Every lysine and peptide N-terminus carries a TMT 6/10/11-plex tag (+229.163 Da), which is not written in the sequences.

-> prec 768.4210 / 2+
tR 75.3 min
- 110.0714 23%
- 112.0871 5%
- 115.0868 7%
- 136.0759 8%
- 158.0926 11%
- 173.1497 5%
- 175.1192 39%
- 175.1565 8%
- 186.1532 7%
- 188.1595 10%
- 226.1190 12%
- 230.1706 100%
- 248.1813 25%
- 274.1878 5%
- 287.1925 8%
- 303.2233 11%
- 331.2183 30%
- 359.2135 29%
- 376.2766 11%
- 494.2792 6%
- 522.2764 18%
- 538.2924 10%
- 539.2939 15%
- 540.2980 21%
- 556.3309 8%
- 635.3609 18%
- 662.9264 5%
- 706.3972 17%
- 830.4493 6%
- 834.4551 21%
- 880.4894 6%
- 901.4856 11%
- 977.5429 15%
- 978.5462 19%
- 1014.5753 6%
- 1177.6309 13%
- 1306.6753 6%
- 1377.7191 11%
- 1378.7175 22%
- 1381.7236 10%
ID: EYLAQLSNNVR
Estimated confidence: 99%
Modifications: only the fixed ones; Monoisotopic mass: 1534.8306 Da; Mass error: -2.1 ppm; Intensity explained: 55%; Backbone bonds with an ion: 7 of 10; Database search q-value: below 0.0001; Protein: Divergent protein kinase domain 2A (DIPK2A, Q8NDZ4); Position in protein: 420-430; Organism: Homo sapiens; Measured neutral mass: 1534.827 Da
Interpreted peaks:
* 112.0871 = imm(R-17)
* 136.0759 = imm(Y)
* 158.0926 = y_1-17
* 175.1192 = y_1
* 230.1706 = tag ion
* 274.1878 = y_2
* 331.2183 = a_1
* 359.2135 = b_1
* 494.2792 = a_2
* 522.2764 = b_2
* 635.3609 = b_3
* 706.3972 = b_4
* 830.4493 = y_7
* 834.4551 = b_5
* 901.4856 = y_8
* 1014.5753 = y_9
* 1177.6309 = y_10

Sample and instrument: Sample origin: Homo sapiens. Recorded for this sample: strain: HUDEP2; material: cells; mixed conditions: wild type and HBB knockout. Digestion enzyme: trypsin. Data were collected with HCD fragmentation on LTQ Orbitrap.